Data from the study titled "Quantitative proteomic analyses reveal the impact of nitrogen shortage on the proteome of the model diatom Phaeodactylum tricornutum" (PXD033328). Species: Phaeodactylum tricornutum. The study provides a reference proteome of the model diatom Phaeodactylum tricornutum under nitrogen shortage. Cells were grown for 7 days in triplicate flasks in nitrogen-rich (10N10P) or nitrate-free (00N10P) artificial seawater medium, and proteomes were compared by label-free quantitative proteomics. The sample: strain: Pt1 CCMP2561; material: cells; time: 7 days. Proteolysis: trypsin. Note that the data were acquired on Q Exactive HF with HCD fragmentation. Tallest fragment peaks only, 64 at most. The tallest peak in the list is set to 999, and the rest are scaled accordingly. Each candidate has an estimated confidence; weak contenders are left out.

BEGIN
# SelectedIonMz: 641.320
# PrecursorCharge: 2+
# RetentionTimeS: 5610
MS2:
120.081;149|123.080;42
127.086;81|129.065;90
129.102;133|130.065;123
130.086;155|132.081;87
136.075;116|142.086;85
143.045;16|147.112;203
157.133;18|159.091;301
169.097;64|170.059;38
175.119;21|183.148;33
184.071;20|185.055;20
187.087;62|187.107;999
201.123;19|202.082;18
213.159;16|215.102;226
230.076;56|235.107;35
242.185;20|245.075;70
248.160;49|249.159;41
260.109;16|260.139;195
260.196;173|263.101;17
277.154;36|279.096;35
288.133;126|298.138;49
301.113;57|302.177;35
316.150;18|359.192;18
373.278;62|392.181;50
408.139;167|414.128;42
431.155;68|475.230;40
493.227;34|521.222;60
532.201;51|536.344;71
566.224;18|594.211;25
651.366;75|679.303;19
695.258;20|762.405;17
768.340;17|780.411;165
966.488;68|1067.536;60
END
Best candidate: DVTWEDYILK
Probability: 99%
Close rivals: -
Molecular formula: C60H88N12O19 | Calculated monoisotopic mass: 1280.6289 Da | Cleavages seen: 8 of 9 | Source protein: Fumarate hydratase (PTTT1_LOCUS54526, A0A8J9SH13) | Protein positions: 295-304 | Measured neutral mass: 1280.625 Da | Order not fixed by the main ion series: D1-V2
Peaks accounted for: 187.107 is a2; 159.091 is Imm-W; 215.102 is b2; 147.112 is y1; 260.139 is internal TW-CO; 260.196 is y2; 408.139 is internal EDY; 780.411 is y6; 130.086 is y1-NH3; 129.102 is y1-H2O; 288.133 is internal TW; 136.075 is Imm-Y; 651.366 is y5; 536.344 is y4; 245.075 is internal ED; 431.155 is internal WED; 966.488 is y7; 373.278 is y3; 1067.536 is y8; 521.222 is internal EDYI; 532.201 is internal TWED; 392.181 is internal DYI; 298.138 is b3-H2O; 249.159 is internal YI-CO; 277.154 is internal YI; 279.096 is internal DY; 242.185 is y2-H2O; 201.123 is internal VT; 316.150 is b3; 762.405 is y6-H2O